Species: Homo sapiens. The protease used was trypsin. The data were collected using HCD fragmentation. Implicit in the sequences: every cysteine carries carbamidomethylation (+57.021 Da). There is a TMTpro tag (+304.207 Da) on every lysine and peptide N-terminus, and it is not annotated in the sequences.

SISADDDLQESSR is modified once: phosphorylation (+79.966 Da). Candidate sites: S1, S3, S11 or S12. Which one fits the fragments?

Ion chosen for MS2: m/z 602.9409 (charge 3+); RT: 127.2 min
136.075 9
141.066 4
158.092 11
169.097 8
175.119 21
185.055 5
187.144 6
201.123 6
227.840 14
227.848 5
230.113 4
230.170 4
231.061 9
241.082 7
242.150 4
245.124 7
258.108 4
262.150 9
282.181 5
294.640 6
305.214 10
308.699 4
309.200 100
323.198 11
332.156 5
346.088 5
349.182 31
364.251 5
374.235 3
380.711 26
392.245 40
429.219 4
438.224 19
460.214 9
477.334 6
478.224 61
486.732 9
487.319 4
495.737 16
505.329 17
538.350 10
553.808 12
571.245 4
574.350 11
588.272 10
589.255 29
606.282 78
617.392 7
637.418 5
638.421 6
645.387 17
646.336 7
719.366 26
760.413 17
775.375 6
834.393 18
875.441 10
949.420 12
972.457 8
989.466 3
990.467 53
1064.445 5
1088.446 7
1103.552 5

Take b1 at 392.245 and b2 at 505.329: this evidence fits S3 and not S1. y3 at 349.182, y4 at 478.224 and y5 at 606.282: consistent with S3, not with S11. Putting the modification on S3 matches y3 at 349.182, y4 at 478.224 and y5 at 606.282; putting it on S12 does not. The modification lies on S3, hence SIS[Phospho]ADDDLQESSR.

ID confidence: very high, 99%
Assignments:
606.282  y5
478.224  y4
990.467  b7-H3PO4
392.245  b1
349.182  y3
589.255  y5-NH3
719.366  y6
175.119  y1
834.393  y7
645.387  b4-H3PO4
505.329  b2
760.413  b5-H3PO4
949.420  y8
574.350  b3-H3PO4
158.092  y1-NH3
305.214  cleaved tag
875.441  b6-H3PO4
588.272  y5-H2O
231.061  internal DD
262.150  y2
460.214  y4-H2O
1088.446  b7
245.124  y2-NH3
294.640  y5-H2O++
477.334  a2
1103.552  b8-H3PO4
1064.445  y9
332.156  y3-NH3
346.088  internal DDD
364.251  a1
258.108  internal QE
487.319  b2-H2O
242.150  internal LQ
230.113  internal QE-CO